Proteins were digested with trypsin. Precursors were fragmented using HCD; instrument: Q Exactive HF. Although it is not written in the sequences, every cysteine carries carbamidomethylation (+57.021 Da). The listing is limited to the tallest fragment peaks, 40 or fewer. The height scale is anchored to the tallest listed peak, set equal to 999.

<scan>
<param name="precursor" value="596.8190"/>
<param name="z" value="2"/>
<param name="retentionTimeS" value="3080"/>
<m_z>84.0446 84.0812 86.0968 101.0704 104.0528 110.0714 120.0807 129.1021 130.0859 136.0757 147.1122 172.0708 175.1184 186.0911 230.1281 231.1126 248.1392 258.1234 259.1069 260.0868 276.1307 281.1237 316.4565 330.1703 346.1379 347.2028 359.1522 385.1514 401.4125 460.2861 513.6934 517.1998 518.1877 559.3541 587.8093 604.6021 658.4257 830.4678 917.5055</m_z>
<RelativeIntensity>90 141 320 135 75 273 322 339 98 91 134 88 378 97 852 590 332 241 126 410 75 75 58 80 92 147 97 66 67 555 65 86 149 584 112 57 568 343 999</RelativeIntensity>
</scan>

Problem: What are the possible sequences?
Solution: {"QFSGDVVLTAR": 0.99}

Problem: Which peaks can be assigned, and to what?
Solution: 84.0446 [immonium Q-NH3], 86.0968 [immonium L/I], 101.0704 [a_1+], 120.0807 [immonium F], 175.1184 [y_1+], 248.1392 [a_2+], 258.1234 [b_2-H2O+], 259.1069 [b_2-NH3+], 260.0868 [int SGD], 276.1307 [b_2+], 346.1379 [b_3-NH3+], 347.2028 [y_3+], 359.1522 [int SGDV], 460.2861 [y_4+], 517.1998 [b_5-H2O+], 518.1877 [b_5-NH3+], 559.3541 [y_5+], 587.8093 [prec-H2O++], 658.4257 [y_6+], 830.4678 [y_8+], 917.5055 [y_9+]

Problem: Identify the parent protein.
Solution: Carbonyl reductase (NADPH) (A0ABI8AGH8), residues 28 to 38 (other genes whose proteins hold it: 3).

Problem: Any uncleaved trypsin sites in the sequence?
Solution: It has none.